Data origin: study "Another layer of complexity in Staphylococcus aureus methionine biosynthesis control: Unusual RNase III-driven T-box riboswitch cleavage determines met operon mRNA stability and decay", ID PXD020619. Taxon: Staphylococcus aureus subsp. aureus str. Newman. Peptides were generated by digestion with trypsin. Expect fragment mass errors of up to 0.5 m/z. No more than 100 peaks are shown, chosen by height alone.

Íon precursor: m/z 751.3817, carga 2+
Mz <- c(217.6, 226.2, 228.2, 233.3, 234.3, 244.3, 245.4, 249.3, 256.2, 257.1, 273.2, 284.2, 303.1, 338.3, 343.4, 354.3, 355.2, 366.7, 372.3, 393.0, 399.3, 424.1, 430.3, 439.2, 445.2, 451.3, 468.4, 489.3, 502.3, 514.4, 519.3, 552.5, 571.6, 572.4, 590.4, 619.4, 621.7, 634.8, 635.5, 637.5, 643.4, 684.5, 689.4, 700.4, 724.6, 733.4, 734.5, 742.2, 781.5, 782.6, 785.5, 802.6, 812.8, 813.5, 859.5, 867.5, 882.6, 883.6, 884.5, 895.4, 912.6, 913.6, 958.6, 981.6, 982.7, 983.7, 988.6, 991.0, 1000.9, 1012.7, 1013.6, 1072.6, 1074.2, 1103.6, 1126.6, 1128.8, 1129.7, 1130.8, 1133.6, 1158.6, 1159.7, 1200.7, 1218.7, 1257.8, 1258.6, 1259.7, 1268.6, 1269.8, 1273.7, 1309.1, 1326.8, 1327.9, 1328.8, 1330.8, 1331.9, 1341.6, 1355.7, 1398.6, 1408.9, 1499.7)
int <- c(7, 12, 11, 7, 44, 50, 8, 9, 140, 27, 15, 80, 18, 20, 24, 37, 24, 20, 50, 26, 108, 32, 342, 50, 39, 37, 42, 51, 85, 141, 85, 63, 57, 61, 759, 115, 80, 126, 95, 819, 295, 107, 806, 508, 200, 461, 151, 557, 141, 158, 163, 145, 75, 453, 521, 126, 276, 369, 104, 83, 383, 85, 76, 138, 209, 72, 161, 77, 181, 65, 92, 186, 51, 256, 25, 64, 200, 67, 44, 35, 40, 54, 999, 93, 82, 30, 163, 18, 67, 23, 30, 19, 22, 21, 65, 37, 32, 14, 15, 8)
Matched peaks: 1218.7 is y11 | 689.4 is y6 | 590.4 is y5 | 742.2 is prec-H2O²⁺ | 859.5 is y8 | 700.4 is b6 | 813.5 is b7 | 912.6 is b8 | 430.3 is y4 | 643.4 is b5 | 1103.6 is y10 | 1072.6 is b9 | 1268.6 is b11 | 785.5 is y7-NH3 or a7 | 988.6 is y9 | 802.6 is y7 | 514.4 is b4 | 256.2 is a2 | 399.3 is b3 | 913.6 is b8 13C | 284.2 is b2 | 552.5 is y10²⁺ | 572.4 is y5-H2O | 1200.7 is y11-H2O | 234.3 is y2 | 1355.7 is b12 | 1269.8 is b11 13C
Suggested sequence: [+57.0215]-IIDDEGIVC[+57.0215]PVSK
Probability correct: 90%
Also possible: none
Theoretical neutral mass: 1500.7494 Da
Error: -0.4 ppm
Bond coverage: 10 of 12
Protein's organism: Staphylococcus aureus
Residues the ladder does not order: I1-I2, P10-V11